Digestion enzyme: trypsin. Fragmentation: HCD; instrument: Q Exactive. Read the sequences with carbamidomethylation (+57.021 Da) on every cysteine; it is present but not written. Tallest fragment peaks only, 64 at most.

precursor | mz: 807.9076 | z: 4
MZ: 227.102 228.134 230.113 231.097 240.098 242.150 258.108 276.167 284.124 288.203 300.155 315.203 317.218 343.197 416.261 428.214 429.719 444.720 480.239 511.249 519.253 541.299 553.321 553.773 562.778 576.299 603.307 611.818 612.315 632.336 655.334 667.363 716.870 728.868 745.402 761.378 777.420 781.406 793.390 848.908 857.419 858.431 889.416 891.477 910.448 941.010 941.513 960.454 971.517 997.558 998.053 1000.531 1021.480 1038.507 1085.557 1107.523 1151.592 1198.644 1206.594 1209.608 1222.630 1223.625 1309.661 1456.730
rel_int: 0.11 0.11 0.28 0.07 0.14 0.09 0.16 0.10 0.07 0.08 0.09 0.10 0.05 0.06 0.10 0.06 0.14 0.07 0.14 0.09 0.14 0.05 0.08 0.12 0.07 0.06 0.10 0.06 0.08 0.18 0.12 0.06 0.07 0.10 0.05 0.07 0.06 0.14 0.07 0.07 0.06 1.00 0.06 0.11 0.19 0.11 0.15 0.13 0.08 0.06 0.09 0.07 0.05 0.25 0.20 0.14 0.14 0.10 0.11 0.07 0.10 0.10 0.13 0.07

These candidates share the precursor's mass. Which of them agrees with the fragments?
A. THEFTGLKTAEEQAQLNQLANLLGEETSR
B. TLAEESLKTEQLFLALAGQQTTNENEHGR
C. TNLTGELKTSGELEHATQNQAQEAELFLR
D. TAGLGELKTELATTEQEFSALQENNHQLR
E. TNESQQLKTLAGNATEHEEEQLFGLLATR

D.

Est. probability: 99%
Annotation: 230.11: b3, 1038.51: y8, 910.45: y7, 781.41: y6, 1151.59: y9, 1309.66: y11, 655.33: y11++, 228.13: GLG internal, 1223.63: y10 iso1, 728.87: y12++, 416.26: y3, 1222.63: y10, 603.31: y10-NH3++, 315.20: a4, 511.25: b6-H2O, 242.15: AGL internal, 553.32: y4, 612.32: y10++ iso1, 288.20: y2, 848.91: y14-NH3++, 793.39: y13++, 1456.73: y12, 1000.53: b10, 857.42: y14++, 576.30: y9++, 667.36: y5, 611.82: y10++, 343.20: b4, 1021.48: y8-NH3
Further peaks fit a co-eluting peptide: AVEQLVLDKASFEFREELGIK, 3+, precursor 807.77. Ions: 300.16: b3, 317.22: y3, 428.21: b4, 541.30: b5